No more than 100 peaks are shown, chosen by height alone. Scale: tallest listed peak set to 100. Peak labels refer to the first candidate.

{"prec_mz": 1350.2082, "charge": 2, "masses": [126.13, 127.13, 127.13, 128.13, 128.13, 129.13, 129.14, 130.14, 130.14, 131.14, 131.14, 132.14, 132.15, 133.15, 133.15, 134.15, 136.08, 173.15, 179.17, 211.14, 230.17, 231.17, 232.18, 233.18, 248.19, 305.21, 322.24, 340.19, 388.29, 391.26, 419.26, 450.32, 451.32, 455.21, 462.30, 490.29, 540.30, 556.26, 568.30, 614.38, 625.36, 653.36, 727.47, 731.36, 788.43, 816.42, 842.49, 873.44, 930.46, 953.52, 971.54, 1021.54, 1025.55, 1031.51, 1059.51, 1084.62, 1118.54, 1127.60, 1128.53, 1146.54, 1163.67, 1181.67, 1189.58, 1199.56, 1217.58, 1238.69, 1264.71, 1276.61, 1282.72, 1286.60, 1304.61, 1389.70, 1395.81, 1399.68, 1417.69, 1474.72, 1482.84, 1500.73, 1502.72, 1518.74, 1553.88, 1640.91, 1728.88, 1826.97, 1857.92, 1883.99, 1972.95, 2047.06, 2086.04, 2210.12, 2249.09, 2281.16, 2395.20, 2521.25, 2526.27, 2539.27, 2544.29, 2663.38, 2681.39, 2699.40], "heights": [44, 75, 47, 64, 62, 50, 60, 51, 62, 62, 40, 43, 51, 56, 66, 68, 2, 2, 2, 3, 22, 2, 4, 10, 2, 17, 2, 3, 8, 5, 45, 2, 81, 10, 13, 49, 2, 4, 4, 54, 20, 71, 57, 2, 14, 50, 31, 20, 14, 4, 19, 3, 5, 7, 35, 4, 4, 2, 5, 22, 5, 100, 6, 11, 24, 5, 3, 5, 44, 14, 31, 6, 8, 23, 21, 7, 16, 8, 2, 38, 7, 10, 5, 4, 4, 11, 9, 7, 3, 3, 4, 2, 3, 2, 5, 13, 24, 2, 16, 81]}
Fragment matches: y7 at 1181.67 | y1 at 451.32 | precursor at 2699.40 | reporter at 127.13 | b3 at 653.36 | reporter at 134.15 | reporter at 133.15 | reporter at 128.13 | reporter at 130.14 | reporter at 128.13 | reporter at 131.14 | reporter at 129.14 | y3 at 727.47 | reporter at 133.15 | y2 at 614.38 | reporter at 132.15 | reporter at 130.14 | b4 at 816.42 | reporter at 129.13 | b2 at 490.29 | reporter at 127.13 | b1 at 419.26 | y8 at 1282.72 | reporter at 126.13 | reporter at 132.14 | reporter at 131.14 | b12 at 1518.74 | b7 at 1059.51 | y4 at 842.49 | b10 at 1304.61 | b9 at 1217.58 | b11-H2O at 1399.68 | b8 at 1146.54 | b11 at 1417.69 | b5 at 873.44 | a3 at 625.36 | y5 at 971.54 | intact tag at 305.21 | y10 at 1482.84 | b10-H2O at 1286.60 | a4 at 788.43 | b6 at 930.46 | a2 at 462.30 | b9-H2O at 1199.56 | y15 at 1883.99 | y12 at 1640.91 | internal PLED at 455.21 | b16 at 1972.95 | y9 at 1395.81 | b12-H2O at 1500.73 | y11 at 1553.88 | a7 at 1031.51 | y16 at 2047.06 | a11 at 1389.70 | a9 at 1189.58 | b14 at 1728.88 | a1 at 391.26 | b8-H2O at 1128.53 | y7-H2O at 1163.67 | a10 at 1276.61 | y5-H2O at 953.52 | b15 at 1857.92 | y14 at 1826.97 | b18 at 2249.09 | y6 at 1084.62 | internal PLEDL at 568.30 | a8 at 1118.54 | internal PLE at 340.19 | y8-H2O at 1264.71 | b17 at 2086.04 | y17 at 2210.12 | internal PL at 211.14 | internal PLEDLY at 731.36 | Imm-Y at 136.08 | y18 at 2281.16
Call: (tmtpro)-NAYYGGESASITPLEDLYK(tmtpro) (very high, 99%)
Mass error: +1.2 ppm
Share of listed intensity explained: 93%
Backbone bonds with an ion: 18 of 18

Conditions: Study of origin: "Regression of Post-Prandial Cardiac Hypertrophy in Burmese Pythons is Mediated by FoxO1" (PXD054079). Material from Python bivittatus was analysed. Digestion: trypsin. Instrument for these spectra: Q Exactive HF-X. Charge deconvolution was applied to those fragments whose charge was readable.